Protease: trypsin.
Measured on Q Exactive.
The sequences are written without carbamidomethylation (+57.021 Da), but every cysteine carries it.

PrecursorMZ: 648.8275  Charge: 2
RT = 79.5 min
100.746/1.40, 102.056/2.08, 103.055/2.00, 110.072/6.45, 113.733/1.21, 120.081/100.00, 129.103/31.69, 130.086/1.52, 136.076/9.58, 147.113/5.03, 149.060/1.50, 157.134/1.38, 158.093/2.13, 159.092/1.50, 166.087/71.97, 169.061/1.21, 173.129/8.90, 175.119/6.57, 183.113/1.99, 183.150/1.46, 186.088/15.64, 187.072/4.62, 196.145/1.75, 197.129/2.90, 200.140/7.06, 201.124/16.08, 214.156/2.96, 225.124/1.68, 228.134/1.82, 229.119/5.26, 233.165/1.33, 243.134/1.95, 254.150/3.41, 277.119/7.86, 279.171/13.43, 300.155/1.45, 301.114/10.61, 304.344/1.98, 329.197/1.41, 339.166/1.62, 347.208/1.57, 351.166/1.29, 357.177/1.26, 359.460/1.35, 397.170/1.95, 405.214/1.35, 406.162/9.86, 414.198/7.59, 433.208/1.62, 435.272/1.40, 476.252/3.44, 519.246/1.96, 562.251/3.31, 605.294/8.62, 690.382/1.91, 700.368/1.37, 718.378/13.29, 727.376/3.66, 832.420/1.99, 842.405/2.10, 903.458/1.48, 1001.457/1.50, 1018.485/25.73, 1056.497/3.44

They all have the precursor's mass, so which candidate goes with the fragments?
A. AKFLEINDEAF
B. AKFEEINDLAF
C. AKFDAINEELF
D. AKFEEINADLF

Choose D, AKFEEINADLF. Ion types: b and y; matched: 3 for A, 7 for B, 5 for C and 10 for D.

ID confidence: 99%
Assignments: 102.056 immonium E, 120.081 immonium F, 158.093 internal-NA-CO, 166.087 y1, 183.113 b2-NH3, 186.088 internal-NA, 187.072 internal-AD, 200.140 b2, 201.124 internal-DL-CO, 225.124 internal-EI-H2O, 228.134 internal-IN, 229.119 internal-DL, 243.134 internal-EI, 277.119 internal-FE, 279.171 y2, 300.155 internal-ADL, 301.114 internal-NAD, 329.197 b3-H2O, 339.166 internal-EIN-H2O, 347.208 b3, 357.177 internal-EIN, 405.214 internal-KFE, 406.162 internal-FEE, 414.198 internal-INAD, 476.252 b4, 519.246 internal-FEEI, 562.251 y5-NH3, 605.294 b5, 690.382 a6, 700.368 b6-H2O, 718.378 b6, 832.420 b7, 903.458 b8, 1001.457 b9-NH3, 1018.485 b9